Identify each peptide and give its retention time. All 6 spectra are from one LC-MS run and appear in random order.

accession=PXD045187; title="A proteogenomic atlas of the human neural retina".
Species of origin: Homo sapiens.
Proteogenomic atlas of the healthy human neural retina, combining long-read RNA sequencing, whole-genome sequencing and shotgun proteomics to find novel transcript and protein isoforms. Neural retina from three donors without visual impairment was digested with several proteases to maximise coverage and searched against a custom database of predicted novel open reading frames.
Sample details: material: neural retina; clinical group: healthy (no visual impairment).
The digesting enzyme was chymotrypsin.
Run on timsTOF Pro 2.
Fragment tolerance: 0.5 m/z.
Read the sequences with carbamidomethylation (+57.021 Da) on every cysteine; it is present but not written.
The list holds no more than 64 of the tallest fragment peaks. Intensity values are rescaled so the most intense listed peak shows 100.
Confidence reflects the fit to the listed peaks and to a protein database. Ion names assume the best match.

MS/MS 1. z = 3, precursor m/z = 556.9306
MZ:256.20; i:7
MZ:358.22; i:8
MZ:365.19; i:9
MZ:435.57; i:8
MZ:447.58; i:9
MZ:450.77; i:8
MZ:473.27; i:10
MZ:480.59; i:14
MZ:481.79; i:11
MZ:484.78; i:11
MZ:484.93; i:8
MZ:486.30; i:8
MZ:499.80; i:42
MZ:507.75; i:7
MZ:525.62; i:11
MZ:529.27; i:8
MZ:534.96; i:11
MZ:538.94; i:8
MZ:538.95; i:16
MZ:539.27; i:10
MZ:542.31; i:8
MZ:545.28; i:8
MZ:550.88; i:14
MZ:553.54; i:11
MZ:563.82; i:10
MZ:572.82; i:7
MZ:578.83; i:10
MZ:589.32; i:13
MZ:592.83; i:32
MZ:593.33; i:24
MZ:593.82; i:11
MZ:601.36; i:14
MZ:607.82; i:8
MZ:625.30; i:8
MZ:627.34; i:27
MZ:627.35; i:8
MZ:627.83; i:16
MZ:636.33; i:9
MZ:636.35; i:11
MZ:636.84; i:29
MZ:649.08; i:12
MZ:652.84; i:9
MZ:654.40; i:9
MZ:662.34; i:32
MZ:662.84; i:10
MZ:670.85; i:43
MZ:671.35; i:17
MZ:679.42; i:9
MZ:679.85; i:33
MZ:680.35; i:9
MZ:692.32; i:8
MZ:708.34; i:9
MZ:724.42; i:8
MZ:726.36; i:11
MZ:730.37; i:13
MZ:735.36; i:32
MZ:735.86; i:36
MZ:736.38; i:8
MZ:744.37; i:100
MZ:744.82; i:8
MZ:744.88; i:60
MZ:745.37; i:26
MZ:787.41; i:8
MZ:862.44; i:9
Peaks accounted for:
y4: 484.93
b10(2+): 499.80
precursor-H2O(3+): 550.88
b12(2+): 592.83
b13-H2O(2+): 627.35
b13(2+): 636.35
y6 or b14-H2O(2+): 670.85
b14(2+): 679.85
b15-H2O(2+): 735.36
b15(2+): 744.37
Best candidate: SKRQTSGGPVDASSEY
Probability: 99%
Retention time: 11.2 min

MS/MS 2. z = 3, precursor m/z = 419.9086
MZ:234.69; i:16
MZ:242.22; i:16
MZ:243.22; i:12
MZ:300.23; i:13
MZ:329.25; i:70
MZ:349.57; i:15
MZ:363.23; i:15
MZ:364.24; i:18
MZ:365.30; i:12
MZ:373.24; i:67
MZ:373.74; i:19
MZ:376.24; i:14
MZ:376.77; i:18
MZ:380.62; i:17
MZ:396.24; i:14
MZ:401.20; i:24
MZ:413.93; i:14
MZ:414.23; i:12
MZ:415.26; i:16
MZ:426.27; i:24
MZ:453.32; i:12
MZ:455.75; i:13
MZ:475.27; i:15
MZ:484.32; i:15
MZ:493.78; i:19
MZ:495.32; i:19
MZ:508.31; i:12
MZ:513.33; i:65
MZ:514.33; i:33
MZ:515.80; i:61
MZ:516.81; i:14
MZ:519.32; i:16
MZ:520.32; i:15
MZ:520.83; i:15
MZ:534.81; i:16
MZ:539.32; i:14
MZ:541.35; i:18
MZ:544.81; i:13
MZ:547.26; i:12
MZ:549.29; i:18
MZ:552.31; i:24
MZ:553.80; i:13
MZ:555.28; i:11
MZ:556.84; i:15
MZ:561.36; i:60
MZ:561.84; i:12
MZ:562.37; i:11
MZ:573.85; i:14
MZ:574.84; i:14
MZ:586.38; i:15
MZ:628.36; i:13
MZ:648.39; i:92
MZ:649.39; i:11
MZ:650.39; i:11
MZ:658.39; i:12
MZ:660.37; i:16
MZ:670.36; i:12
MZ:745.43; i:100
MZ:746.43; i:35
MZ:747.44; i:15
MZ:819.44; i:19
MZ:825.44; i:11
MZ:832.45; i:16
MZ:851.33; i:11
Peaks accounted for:
b2: 242.22
y3-H2O: 300.23
b3: 329.25
y7(2+): 373.24
b4: 426.27
b5-H2O: 495.32
b5: 513.33
y5: 561.36
y6: 648.39
y6 M+1: 649.39
y7: 745.43
y7 M+1: 746.43
y8: 832.45
Best candidate: KLSPSPSSRVTV
Probability: 99%
Retention time: 14.6 min

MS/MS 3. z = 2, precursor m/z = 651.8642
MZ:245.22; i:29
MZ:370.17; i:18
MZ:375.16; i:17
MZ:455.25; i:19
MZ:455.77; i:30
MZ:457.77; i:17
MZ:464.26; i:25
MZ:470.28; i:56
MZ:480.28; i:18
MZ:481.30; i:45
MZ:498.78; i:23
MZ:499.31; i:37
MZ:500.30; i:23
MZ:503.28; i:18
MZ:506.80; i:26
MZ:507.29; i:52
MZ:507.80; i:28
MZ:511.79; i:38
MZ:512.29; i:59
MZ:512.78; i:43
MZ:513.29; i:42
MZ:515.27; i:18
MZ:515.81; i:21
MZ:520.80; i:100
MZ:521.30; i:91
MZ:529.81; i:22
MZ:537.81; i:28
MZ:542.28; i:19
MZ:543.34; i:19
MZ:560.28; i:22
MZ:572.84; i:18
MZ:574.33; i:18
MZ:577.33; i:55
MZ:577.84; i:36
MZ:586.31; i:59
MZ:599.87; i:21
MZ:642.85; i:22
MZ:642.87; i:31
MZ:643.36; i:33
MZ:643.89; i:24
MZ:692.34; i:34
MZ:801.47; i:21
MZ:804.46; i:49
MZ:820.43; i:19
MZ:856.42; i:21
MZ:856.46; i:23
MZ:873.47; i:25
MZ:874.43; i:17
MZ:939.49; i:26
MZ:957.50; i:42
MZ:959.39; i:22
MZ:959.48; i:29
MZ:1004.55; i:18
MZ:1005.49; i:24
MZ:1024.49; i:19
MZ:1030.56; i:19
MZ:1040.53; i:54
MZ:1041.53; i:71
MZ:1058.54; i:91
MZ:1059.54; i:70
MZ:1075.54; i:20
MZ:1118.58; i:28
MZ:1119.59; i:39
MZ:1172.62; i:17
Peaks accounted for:
y2: 245.22
b5-H2O: 481.30
b5: 499.31
precursor-H2O(2+): 642.87
y7: 804.46
b8: 856.46
b9-H2O: 939.49
b9: 957.50
y9: 1004.55
b10-H2O: 1040.53
b10: 1058.54
b10 M+1: 1059.54
y10: 1118.58
y11-NH3: 1172.62
Best candidate: IANSLKDNTTLL
Probability: 99%
Retention time: 25.7 min

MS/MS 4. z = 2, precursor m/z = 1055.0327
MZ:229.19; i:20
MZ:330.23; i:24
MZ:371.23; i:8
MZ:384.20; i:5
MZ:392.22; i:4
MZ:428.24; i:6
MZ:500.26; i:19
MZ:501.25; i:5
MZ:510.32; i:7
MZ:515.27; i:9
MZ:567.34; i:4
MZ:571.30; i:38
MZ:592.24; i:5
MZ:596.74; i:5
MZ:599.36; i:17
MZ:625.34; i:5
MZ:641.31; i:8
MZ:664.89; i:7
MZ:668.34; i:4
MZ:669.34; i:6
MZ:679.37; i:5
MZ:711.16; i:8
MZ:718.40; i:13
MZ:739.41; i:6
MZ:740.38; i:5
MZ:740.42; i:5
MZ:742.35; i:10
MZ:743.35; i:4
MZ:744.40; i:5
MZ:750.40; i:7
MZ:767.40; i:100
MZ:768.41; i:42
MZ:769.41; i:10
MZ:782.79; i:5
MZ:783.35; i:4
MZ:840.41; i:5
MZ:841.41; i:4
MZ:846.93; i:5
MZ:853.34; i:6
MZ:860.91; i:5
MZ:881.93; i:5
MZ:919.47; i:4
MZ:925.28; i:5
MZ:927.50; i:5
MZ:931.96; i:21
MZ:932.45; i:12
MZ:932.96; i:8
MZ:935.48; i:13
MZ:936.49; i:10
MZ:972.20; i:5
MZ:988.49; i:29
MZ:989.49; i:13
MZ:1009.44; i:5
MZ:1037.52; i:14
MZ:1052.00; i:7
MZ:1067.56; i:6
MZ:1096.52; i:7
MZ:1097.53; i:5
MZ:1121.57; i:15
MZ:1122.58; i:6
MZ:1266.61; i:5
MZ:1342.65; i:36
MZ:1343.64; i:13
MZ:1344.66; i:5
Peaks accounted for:
y2: 229.19
y3: 330.23
b4: 371.23
b5: 500.26
b5 M+1: 501.25
b6: 571.30
y6: 599.36
b7: 668.34
a8: 739.41
b8-NH3: 750.40
b8: 767.40
b8 M+1: 768.41
b10: 935.48
y11: 988.49
y11 M+1: 989.49
b12: 1121.57
b12 M+1: 1122.58
y15: 1342.65
y15 M+1: 1343.64
Best candidate: AELGEAPVPASVGSTSGPATTPL
Probability: 99%
Retention time: 32.7 min

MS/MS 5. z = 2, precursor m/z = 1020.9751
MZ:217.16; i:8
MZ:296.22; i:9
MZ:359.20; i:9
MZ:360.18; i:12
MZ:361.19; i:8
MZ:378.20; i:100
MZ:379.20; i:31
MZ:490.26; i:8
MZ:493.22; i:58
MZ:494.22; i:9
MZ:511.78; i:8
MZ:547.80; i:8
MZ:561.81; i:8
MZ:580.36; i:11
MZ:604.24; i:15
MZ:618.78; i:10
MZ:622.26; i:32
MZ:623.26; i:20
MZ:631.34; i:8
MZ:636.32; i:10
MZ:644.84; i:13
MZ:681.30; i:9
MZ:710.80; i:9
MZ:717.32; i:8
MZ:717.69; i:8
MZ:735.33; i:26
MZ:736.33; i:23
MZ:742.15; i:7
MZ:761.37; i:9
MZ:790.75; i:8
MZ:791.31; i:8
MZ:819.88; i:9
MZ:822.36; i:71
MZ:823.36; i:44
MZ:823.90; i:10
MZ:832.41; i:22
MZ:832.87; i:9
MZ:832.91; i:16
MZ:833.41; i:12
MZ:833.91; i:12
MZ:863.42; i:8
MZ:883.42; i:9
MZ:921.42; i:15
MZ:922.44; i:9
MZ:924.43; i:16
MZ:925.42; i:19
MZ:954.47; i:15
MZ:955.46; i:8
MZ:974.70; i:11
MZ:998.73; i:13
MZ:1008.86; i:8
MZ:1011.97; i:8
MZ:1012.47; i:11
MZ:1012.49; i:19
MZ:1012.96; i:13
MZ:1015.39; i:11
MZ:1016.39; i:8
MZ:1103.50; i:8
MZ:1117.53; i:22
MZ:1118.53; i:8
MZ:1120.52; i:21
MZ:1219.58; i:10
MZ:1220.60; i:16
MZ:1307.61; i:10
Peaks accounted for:
y3-H2O: 360.18
y3: 378.20
y3 M+1: 379.20
b4: 490.26
y4: 493.22
y4 M+1: 494.22
y5-H2O: 604.24
y5: 622.26
y6-H2O: 717.32
y6: 735.33
b6: 761.37
y7: 822.36
y7 M+1: 823.36
b14(2+): 832.41
y8: 921.42
y8 M+1: 922.44
b7: 924.43
b16(2+): 954.47
precursor-H2O(2+): 1011.97
b9-NH3: 1103.50
y10: 1117.53
y10 M+1: 1118.53
b9: 1120.52
b10: 1219.58
Best candidate: QDFVRDYPVVSIEDPFD
Probability: 99%
Retention time: 40.3 min

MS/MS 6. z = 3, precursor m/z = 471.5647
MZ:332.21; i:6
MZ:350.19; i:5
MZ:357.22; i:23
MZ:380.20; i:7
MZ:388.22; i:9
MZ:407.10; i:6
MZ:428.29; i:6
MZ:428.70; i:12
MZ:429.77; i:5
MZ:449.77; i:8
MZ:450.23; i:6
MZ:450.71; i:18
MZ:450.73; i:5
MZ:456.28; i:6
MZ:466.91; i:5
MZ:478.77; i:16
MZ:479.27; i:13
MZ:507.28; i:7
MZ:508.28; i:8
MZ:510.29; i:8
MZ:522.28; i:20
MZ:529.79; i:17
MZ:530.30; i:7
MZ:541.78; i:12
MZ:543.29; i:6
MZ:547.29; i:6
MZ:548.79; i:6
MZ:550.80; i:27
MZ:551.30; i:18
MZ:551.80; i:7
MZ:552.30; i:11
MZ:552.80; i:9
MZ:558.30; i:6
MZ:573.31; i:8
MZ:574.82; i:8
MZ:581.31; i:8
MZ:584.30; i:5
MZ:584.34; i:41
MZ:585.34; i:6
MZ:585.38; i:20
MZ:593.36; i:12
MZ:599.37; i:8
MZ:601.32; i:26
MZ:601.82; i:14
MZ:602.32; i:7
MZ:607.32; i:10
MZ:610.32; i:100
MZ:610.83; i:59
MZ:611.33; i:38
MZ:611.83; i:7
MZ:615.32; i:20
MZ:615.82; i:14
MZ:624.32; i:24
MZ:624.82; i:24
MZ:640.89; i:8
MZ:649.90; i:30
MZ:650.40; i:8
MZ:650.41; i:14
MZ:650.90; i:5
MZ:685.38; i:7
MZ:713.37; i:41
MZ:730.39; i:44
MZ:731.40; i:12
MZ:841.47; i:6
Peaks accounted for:
b3 or b6(2+): 357.22
b4: 456.28
b8(2+): 478.77
b9(2+): 522.28
b10(2+): 550.80
b5: 584.34
b5 M+1: 585.34
b11(2+): 624.32
b6: 713.37
b7: 841.47
Best candidate: AERVQEKDSGFF
Probability: 99%
Retention time: 18.9 min